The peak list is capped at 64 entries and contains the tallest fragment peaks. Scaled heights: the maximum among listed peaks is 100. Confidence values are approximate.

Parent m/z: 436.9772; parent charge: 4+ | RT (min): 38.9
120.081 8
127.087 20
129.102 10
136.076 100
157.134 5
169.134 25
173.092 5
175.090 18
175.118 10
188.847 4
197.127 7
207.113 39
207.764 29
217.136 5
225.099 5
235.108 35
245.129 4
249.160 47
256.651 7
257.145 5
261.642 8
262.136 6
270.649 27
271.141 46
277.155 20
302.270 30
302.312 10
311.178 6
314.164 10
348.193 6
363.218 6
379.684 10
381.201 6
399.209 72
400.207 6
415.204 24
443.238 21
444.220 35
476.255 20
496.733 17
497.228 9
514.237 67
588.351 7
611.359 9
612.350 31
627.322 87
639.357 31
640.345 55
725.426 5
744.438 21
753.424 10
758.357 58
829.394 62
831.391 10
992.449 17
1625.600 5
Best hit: GRQ[Deamidated]TPVLYAMLDHSR, probability 0.80; else GRQTPVLYAMLDHSR via the M+1 peak, probability 0.10
Deamidation and a 13C precursor both add about 1 Da.
Protein: Myelin protein P0 (MPZ, P25189) | Measured neutral mass: 1743.880 Da
Matched peaks (top candidate):
| m/z | ion |
|---|---|
| 136.076 | imm Y |
| 169.134 | int(PV-CO) |
| 175.118 | y1 |
| 197.127 | int(PV) |
| 207.113 | int(YA-CO) |
| 225.099 | int(HS) |
| 235.108 | int(YA) |
| 245.129 | y2-NH3 |
| 249.160 | int(LY-CO) |
| 262.136 | b5-H2O(2+) |
| 271.141 | b5(2+) |
| 277.155 | int(LY) |
| 314.164 | y5(2+) |
| 348.193 | int(LYA) |
| 379.684 | y6(2+) |
| 381.201 | y3-H2O |
| 399.209 | y3 |
| 415.204 | y7(2+) |
| 444.220 | b4 |
| 496.733 | y8(2+) |
| 514.237 | y4 |
| 612.350 | a6 |
| 627.322 | y5 |
| 640.345 | b6 |
| 725.426 | a7 |
| 753.424 | b7 |
| 758.357 | y6 |
| 829.394 | y7 |
| 992.449 | y8 |

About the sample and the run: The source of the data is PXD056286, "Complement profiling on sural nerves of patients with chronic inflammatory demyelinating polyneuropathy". The sample was taken from Homo sapiens. Conditions of this sample: material: sural nerve. Proteins were cut into peptides with trypsin. MS2 spectra: HCD, acquired on Q Exactive HF.